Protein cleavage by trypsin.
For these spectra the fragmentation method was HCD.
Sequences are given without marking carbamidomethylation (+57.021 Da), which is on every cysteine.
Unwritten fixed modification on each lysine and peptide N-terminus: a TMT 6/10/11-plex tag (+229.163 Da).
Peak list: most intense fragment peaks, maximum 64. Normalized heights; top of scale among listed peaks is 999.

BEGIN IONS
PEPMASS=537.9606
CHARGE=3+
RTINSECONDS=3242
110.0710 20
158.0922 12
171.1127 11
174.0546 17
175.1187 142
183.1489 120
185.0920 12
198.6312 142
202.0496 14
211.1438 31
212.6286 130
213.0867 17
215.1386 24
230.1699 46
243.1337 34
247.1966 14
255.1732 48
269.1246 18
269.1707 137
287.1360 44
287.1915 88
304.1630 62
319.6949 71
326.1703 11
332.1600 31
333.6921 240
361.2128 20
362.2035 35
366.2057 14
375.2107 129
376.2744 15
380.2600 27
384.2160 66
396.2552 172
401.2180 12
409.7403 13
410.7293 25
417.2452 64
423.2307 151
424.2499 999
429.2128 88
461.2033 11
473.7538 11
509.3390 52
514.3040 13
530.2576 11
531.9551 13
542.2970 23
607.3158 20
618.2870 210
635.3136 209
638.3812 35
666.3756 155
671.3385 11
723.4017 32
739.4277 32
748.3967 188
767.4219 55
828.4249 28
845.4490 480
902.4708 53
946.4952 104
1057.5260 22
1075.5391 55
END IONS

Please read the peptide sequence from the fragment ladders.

Precursor (3+) at m/z 537.9606: neutral mass 1610.860 Da.

For the y series, read from the C-terminus and start from water plus a proton (19.018):
y1 175.1187: +156.1009 = R
y2 304.1630: +129.0443 = E
y3 417.2452: +113.0822 = L/I
y? 635.3136: +218.0684 = a mass that would fit A + M(+15.99), or M + S
y? 748.3967: +113.0831 = L/I
y? 845.4490: +97.0523 = P
y? 946.4952: +101.0462 = T
y? 1075.5391: +129.0439 = E
Remaining mass between the last y ion and MH+: 536.33 = a gap, not read here

b ladder as read from the N-terminus, with a proton (1.007) as the base:
b1 287.1915: +286.1842 = G with the terminal +229.16
b2 424.2499: +137.0584 = H
b4 666.3756: +242.1257 = a mass that would fit E + L/I
b5 767.4219: +101.0463 = T

Between the cleavages of b 424.2499 and y 1075.5391, by the precursor mass: 113.09 = L/I

Reading, N- to C-terminus: GHLETPL(218.0684 Da)LER (unresolved stretches are given as masses). L is written for L/I.

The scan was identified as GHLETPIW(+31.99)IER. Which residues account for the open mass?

218.0684 Da is W(+31.99), whose residues add up to 218.069.
Total: 1610.862 Da calculated, 1610.860 Da from the precursor.

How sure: probable, 90%
Assignments: 175.1187 (y1+); 304.1630 (y2+); 417.2452 (y3+); 635.3136 (y4+); 748.3967 (y5+); 845.4490 (y6+); 423.2307 (y6++); 946.4952 (y7+); 473.7538 (y7++); 1075.5391 (y8+); 287.1915 (b1+); 424.2499 (b2+); 212.6286 (b2++); 269.1707 (b3++); 666.3756 (b4+); 333.6921 (b4++); 767.4219 (b5+); 384.2160 (b5++); 158.0922 (y1-NH3+); 287.1360 (y2-NH3+); 618.2870 (y4-NH3+); 828.4249 (y6-NH3+); 1057.5260 (y8-H2O+); 375.2107 (b5-H2O++); 396.2552 (a2+); 509.3390 (a3+); 638.3812 (a4+); 739.4277 (a5+); 531.9551 (precursor-H2O+++); 183.1489 (internal PI-CO); 211.1438 (internal PI); 215.1386 (internal LE-CO); 243.1337 (internal LE); 332.1600 (internal IW(+31.99)); 429.2128 (internal PIW(+31.99)); 461.2033 (internal W(+31.99)IE); 530.2576 (internal TPIW(+31.99)); 542.2970 (internal PIW(+31.99)I); 671.3385 (internal PIW(+31.99)IE); 110.0710 (immonium H); 230.1699 (tag ion)